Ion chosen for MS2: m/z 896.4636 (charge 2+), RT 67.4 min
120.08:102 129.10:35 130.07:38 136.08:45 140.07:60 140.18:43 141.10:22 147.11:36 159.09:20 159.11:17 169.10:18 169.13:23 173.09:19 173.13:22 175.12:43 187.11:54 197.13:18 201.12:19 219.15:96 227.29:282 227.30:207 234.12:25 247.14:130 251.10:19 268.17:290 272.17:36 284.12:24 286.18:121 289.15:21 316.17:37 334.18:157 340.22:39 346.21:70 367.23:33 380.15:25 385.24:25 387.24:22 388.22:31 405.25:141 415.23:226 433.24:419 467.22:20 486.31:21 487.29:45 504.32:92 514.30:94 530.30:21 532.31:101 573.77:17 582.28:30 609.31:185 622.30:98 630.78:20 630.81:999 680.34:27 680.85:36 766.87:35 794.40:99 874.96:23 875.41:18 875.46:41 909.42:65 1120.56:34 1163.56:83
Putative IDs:
- VSVFVPPR[Deamidated]DGFFGNPR (very likely)
Modifications: citrullination on R8; Error: +1.3 ppm; Cleavages seen: 9 of 15; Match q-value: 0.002; Observed mass: 1790.913 Da
Annotated peaks: 630.81 y11++, 433.24 b4, 268.17 b3-H2O, 415.23 b4-H2O, 334.18 internal SVF, 405.25 a4, 247.14 internal VF, 286.18 b3, 120.08 imm F, 532.31 b5, 794.40 y7, 622.30 y11-NH3++, 219.15 internal VF-CO, 514.30 b5-H2O, 504.32 a5, 1163.56 y10, 346.21 internal VFV, 909.42 y8, 187.11 b2, 175.12 y1, 316.17 internal SVF-H2O, 680.85 y12++ M+1, 272.17 y2, 582.28 y10++, 680.34 y12++, 169.13 internal VP-CO, 467.22 internal PPR[Deamidated]D, 169.10 b2-H2O, 197.13 internal VP, 159.11 a2, 573.77 y10-NH3++

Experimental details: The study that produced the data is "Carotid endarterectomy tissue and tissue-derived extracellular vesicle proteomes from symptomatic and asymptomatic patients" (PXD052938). Sample source (organism): Homo sapiens. The digesting enzyme was trypsin. Measured on Orbitrap Exploris 480 (HCD).